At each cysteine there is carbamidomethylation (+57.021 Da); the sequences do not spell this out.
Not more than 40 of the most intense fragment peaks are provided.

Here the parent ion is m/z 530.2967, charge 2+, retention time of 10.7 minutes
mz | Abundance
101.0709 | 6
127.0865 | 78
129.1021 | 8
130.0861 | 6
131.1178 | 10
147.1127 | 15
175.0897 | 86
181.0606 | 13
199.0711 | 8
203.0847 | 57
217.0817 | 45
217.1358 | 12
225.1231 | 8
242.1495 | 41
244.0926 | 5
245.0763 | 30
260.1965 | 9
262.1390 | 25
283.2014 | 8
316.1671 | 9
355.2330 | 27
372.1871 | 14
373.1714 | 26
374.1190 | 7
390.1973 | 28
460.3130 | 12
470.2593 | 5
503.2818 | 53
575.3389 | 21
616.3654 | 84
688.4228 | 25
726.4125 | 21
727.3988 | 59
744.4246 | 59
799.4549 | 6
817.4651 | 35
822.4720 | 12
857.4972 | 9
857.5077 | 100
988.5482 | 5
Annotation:
101.0709  Imm-Q
129.1021  y(1)-H2O
130.0861  y(1)-NH3
147.1127  y(1)
175.0897  a(2)
203.0847  b(2)
242.1495  internal LQ
244.0926  internal QD
262.1390  y(2)
316.1671  b(3)
355.2330  internal LQL
372.1871  y(3)-H2O
373.1714  y(3)-NH3
390.1973  y(3)
470.2593  internal LLQD
503.2818  y(4)
616.3654  y(5)
726.4125  y(6)-H2O
727.3988  y(6)-NH3
744.4246  y(6)
857.5077  y(7)
988.5482  y(8)
Proposed sequence: AMLQLLQDK
ID confidence: near certain
Modifications: none | Elemental formula: C46H82N12O14S | Monoisotopic mass: 1058.5794 Da | Precursor mass error: -0.5 ppm | Matched intensity: 68% | Observed mass: 1058.579 Da | Order taken from the database: none

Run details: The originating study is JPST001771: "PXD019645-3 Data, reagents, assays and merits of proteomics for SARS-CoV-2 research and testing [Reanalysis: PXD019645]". The proteins were cleaved with trypsin. Spectra from Orbitrap Fusion Lumos.